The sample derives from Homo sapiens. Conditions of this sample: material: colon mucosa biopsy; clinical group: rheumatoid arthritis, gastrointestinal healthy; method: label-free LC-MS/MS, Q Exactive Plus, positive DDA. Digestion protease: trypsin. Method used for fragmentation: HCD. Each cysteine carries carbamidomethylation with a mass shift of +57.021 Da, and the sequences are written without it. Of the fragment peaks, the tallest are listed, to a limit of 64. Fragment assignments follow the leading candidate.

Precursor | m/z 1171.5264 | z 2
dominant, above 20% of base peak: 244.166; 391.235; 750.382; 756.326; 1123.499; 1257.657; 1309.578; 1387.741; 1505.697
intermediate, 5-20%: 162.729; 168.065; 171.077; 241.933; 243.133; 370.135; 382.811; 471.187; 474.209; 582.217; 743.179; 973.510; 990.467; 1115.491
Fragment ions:
750.38 → y6
1505.70 → y12
1123.50 → y9
244.17 → y2
1309.58 → y10
391.24 → y3
756.33 → int. PVWDEE
990.47 → y8-H2O
471.19 → b5-NH3
171.08 → b2-H2O
What it could be:
1. TSQGNSFNPVWDEEPFDFPK picked at isotope +1: 0.90
Modified residues: none | Bond coverage: 6 of 19 | Protein match: 1-phosphatidylinositol 4,5-bisphosphate phosphodiesterase beta-3 (PLCB3, Q01970) | Protein positions: 766-785 | Taxon: Homo sapiens | Observed mass: 2341.038 Da (M+1 peak) | Residues the ladder does not order: T1-N8, P9-V10, D12-E14, P15-D17, P19-K20